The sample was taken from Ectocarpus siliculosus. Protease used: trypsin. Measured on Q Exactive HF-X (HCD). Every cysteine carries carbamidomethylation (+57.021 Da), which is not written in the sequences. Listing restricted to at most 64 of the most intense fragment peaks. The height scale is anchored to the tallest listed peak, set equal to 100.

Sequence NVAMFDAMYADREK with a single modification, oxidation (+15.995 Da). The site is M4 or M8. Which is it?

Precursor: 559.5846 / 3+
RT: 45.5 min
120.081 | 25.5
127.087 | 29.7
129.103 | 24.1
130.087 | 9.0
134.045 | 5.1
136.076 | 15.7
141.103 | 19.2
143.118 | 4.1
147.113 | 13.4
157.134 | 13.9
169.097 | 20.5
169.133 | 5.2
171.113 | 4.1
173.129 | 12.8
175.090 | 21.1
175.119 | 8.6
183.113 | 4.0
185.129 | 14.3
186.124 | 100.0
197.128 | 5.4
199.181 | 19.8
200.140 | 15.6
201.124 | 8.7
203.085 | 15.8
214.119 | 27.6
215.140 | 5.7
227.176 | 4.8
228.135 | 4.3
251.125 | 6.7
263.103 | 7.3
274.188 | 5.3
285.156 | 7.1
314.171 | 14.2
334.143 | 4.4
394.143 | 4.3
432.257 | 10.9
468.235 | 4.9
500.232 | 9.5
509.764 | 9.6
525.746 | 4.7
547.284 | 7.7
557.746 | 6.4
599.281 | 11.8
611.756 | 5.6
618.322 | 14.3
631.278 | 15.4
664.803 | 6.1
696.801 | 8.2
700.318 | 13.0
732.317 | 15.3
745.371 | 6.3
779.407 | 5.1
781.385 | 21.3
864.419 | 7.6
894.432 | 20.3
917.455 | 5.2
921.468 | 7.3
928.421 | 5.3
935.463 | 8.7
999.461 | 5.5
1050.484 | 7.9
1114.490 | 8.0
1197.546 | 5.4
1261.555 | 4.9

The peptide is NVAMFDAM(+15.99)YADREK; the site is M8. A fit to y8^2 at 500.232, y10^2 at 631.278 and y9 at 1114.490 is obtained with M8 and not with M4.

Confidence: firm, 99%
Peak assignments: 147.11 y1, 432.26 y3, 547.28 y4, 618.32 y5, 781.39 y6, 928.42 y7, 999.46 y8, 500.23 y8^2, 1114.49 y9, 557.75 y9^2, 1261.56 y10, 631.28 y10^2, 696.80 y11^2, 732.32 y12^2, 214.12 b2, 285.16 b3, 129.10 y1-H2O, 130.09 y1-NH3, 864.42 y7-CH4SO, 935.46 y8-CH4SO, 468.24 y8-CH4SO^2, 1050.48 y9-CH4SO, 525.75 y9-CH4SO^2, 599.28 y10-CH4SO^2, 664.80 y11-CH4SO^2, 700.32 y12-CH4SO^2, 186.12 a2, 143.12 int. VA-CO, 171.11 int. VA, 175.09 int. AM-CO, 203.09 int. AM, 263.10 int. FD, 334.14 int. FDA, 394.14 int. MFD, 120.08 immonium F, 136.08 immonium Y